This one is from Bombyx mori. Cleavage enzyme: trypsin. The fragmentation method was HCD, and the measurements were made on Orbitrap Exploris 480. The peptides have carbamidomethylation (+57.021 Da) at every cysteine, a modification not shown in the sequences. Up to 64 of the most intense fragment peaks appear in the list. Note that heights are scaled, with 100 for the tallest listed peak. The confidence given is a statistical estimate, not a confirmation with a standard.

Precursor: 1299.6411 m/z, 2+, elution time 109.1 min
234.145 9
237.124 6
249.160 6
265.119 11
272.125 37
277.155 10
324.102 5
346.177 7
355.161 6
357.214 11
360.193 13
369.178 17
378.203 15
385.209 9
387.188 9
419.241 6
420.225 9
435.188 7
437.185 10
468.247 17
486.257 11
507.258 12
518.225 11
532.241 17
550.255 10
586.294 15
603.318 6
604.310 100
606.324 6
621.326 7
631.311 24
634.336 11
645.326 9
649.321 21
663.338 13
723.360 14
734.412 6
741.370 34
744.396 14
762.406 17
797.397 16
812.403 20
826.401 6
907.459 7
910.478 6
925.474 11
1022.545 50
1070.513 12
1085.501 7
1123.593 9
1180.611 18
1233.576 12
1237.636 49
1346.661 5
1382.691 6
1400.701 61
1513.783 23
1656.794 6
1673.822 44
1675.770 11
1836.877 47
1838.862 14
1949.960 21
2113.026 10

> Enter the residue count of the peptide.
Number of residues: 23.

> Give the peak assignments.
234.145 y2 +SK; 420.225 y3 +W; 507.258 y4 +S; 604.310 y5 +P; 741.370 y6 +H; 812.403 y7 +A; 1022.545 y9 +PL; 1123.593 y10 +T; 1180.611 y11 +G; 1237.636 y12 +G; 1400.701 y13 +Y; 1513.783 y14 +I; 1673.822 y15 +C; 1836.877 y16 +Y; 1949.960 y17 +L; 2113.026 y18 +Y; 272.125 b3 +VGD; 385.209 b4 +L; 486.257 b5 +T; 649.321 b6 +Y; 762.406 b7 +L; 925.474 b8 +Y; 1085.501 b9 +C; 586.294 y5-H2O; 723.360 y6-H2O; 1382.691 y13-H2O; 1656.794 y15-NH3; 468.247 b5-H2O; 631.311 b6-H2O; 744.396 b7-H2O; 907.459 b8-H2O; 357.214 a4; 621.326 a6; 734.412 a7; 237.124 int. TY-CO; 249.160 int. YL-CO; 265.119 int. TY; 277.155 int. YL; 324.102 int. YC; 360.193 int. LTY-H2O; 378.203 int. LTY; 387.188 int. GDLT; 419.241 int. PLAH; 437.185 int. LYC

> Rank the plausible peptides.
VGDLTYLYCIYGGTPLAHPSWSK
Confidence: firm, 99%

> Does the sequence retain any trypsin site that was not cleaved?
None present.

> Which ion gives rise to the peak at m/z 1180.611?
Assignment for m/z 1180.611: y11, i.e. the last 11 residues (GTPLAHPSWSK), charge 1+.

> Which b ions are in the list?
b3, b4, b5, b6, b7, b8 and b9.

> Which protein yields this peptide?
Hemolin (692643, Q6R3M0), residues 244 to 266; it is shared, with other genes numbering 5.